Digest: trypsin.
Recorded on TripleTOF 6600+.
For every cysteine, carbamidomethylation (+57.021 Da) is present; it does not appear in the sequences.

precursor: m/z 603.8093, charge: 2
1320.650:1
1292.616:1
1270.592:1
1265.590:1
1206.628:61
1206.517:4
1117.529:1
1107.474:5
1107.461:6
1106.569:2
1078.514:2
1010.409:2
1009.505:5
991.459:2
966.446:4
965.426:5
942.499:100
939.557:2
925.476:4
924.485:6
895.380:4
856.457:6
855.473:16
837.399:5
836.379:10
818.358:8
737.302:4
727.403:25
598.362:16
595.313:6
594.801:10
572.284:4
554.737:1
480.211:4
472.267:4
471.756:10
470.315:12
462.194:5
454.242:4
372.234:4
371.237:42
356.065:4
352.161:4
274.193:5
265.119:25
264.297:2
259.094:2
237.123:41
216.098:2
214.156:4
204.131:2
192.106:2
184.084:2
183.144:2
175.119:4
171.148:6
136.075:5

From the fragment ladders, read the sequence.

The precursor's neutral mass is 1205.604 Da, given m/z 603.8093 and charge 2+.

With water plus a proton (19.018) as the starting point, the y ladder from the C-terminus reads:
y1 175.119: +156.101 = R
y3 371.237: +196.118 = tentatively P + V, order unknown
y4 470.315: +99.078 = V
y5 598.362: +128.047 = Q
y6 727.403: +129.041 = E
y7 855.473: +128.070 = Q
y8 942.499: +87.026 = S
What is left from the last y ion to MH+: 264.11 = tentatively T + Y, order unknown

b ions, from the N-terminus, starting at a proton (1.007):
b2 265.119: +264.112 = tentatively T + Y, order unknown
b4 480.211: +215.092 = tentatively N + T, or Q + S, order unknown
b6 737.302: +257.091 = tentatively C(+57.02) + P, or E + Q, order unknown
b7 836.379: +99.077 = V
From the final b ion to the whole peptide (MH+ minus water): 352.22 = a gap, left open

From these steps alone: (264.112 Da)SQEQV(196.118 Da)R.

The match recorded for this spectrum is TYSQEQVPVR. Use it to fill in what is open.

264.112 = TY (calculated 264.111)
196.118 = PV (calculated 196.121)
The whole peptide comes to 1205.604 Da, against 1205.604 measured.

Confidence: firm
What each peak is:
* 942.499 = y8
* 371.237 = y3
* 237.123 = a2
* 265.119 = b2
* 727.403 = y6
* 598.362 = y5
* 855.473 = y7
* 470.315 = y4
* 471.756 = y8 2+
* 594.801 = p-H2O 2+
* 836.379 = b7
* 818.358 = b7-H2O
* 924.485 = y8-H2O
* 136.075 = imm. Y
* 462.194 = b4-H2O
* 175.119 = y1
* 480.211 = b4
* 737.302 = b6
* 925.476 = y8-NH3
* 216.098 = internal SQ